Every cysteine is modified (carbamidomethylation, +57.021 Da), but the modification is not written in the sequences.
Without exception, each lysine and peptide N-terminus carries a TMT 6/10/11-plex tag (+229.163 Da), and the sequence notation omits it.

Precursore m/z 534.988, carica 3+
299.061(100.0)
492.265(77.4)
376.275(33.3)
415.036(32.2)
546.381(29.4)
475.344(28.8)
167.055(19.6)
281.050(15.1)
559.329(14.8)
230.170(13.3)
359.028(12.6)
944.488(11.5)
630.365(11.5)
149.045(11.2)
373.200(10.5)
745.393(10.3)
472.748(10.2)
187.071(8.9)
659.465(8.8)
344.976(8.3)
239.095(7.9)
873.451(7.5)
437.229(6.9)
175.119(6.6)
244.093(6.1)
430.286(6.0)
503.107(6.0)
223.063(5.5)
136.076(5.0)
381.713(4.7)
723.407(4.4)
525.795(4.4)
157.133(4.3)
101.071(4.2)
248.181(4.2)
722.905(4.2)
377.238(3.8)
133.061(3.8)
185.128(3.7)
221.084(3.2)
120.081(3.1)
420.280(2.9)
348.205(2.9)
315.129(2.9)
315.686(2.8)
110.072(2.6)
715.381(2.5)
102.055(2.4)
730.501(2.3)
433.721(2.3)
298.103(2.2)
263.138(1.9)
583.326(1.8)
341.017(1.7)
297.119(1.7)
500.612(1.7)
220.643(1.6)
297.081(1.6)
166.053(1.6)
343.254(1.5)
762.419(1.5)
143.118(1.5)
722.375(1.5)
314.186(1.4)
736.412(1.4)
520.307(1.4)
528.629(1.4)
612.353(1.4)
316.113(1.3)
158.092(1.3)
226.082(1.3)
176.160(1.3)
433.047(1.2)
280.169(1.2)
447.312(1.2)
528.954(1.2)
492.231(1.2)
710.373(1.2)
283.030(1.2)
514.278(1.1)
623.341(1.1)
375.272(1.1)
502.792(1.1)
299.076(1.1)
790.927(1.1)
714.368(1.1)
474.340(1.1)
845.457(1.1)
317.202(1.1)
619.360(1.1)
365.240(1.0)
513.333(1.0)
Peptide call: SIEADQALAVK [near certain]
Modifications: only the fixed ones
Molecular formula: C65[13C]8H125N15[15N]2O22
Calculated mass: 1601.9394 Da
Bonds covered: 10 of 10
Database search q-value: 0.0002
Measured neutral mass: 1601.942 Da
Order taken from the database: none
Ions assigned: 101.071 [immonium Q] | 102.055 [immonium E] | 230.170 [tag ion] | 298.103 [int(EAD-H2O)] | 315.129 [int(ADQ)] | 316.113 [int(EAD)] | 317.202 [b1] | 376.275 [y1] | 430.286 [b2] | 475.344 [y2] | 546.381 [y3] | 559.329 [b3] | 612.353 [b4-H2O] | 630.365 [b4] | 659.465 [y4] | 730.501 [y5] | 745.393 [b5] | 845.457 [a6] | 873.451 [b6] | 944.488 [b7]

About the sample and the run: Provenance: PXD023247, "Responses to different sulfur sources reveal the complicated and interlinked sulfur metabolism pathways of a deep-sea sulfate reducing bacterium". The origin of the sample is Oceanidesulfovibrio marinus. Conditions of this sample: run type: fraction series; strain: CS1; material: cells. Proteolysis: trypsin. Precursors were fragmented using HCD; instrument: Q Exactive Plus.